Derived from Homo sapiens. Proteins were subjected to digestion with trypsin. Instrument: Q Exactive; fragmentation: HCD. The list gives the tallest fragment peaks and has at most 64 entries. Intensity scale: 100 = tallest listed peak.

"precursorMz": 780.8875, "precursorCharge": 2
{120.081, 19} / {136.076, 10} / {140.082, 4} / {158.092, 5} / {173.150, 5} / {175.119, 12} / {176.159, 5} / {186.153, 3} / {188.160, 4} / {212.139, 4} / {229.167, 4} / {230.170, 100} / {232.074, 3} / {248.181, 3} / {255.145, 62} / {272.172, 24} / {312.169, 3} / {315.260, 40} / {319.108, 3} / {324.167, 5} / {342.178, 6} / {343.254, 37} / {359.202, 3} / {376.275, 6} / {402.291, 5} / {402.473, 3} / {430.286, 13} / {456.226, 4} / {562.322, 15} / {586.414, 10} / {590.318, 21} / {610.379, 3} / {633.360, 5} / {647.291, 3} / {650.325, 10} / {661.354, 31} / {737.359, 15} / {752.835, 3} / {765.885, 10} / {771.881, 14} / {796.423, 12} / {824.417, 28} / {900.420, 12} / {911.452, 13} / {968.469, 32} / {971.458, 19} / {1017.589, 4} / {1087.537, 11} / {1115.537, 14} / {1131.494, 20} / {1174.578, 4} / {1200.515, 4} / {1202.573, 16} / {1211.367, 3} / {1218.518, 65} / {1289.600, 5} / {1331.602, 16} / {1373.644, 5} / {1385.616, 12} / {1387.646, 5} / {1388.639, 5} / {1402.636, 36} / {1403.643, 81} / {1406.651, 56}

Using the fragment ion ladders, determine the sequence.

At charge 2+, a precursor m/z of 780.8875 gives a neutral mass of 1559.760 Da.

y series from the C-terminal end, starting value H2O + H+ (19.018):
y1 175.119: +156.101 = R
y2 272.172: +97.053 = P
y3 359.202: +87.030 = S
y 650.325: +291.123 = a gap consistent with Q + Y
y 737.359: +87.034 = S
y 900.420: +163.061 = Y
y 971.458: +71.038 = A
y 1131.494: +160.036 = C(+57.02)
y 1218.518: +87.024 = S
Gap from the last y ion to MH+: 342.25 = L/I with the terminal +229.16

Stepping through the b ions from the N-terminus, beginning from a proton (1.007):
b1 343.254: +342.247 = L/I with the terminal +229.16
b2 430.286: +87.032 = S
b3 590.318: +160.032 = C(+57.02)
b4 661.354: +71.036 = A
b5 824.417: +163.063 = Y
b6 911.452: +87.035 = S
b7 968.469: +57.017 = G
b8 1115.537: +147.068 = F
b9 1202.573: +87.036 = S
b10 1289.600: +87.027 = S
MH+ - H2O - last b ion: 253.16 = a gap consistent with P + R

The matched sequence, [TMT6plex]-LSC[Carbamidomethyl]AYSGFSSPR, has a theoretical mass of 1559.761 Da. Note that the steps do not separate L from I.

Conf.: very high
Matched peaks: 175.119 y1 | 272.172 y2 | 359.202 y3 | 650.325 y6 | 737.359 y7 | 900.420 y8 | 971.458 y9 | 1131.494 y10 | 1218.518 y11 | 343.254 b1 | 430.286 b2 | 590.318 b3 | 661.354 b4 | 824.417 b5 | 911.452 b6 | 968.469 b7 | 1115.537 b8 | 1202.573 b9 | 1289.600 b10 | 158.092 y1-NH3 | 255.145 y2-NH3 | 342.178 y3-NH3 | 1200.515 y11-H2O | 315.260 a1 | 402.291 a2 | 562.322 a3 | 633.360 a4 | 796.423 a5 | 1087.537 a8 | 1174.578 a9 | 771.881 parent-H2O++ | 232.074 C[Carbamidomethyl]A internal | 319.108 SC[Carbamidomethyl]A internal | 120.081 immonium F | 136.076 immonium Y | 230.170 intact tag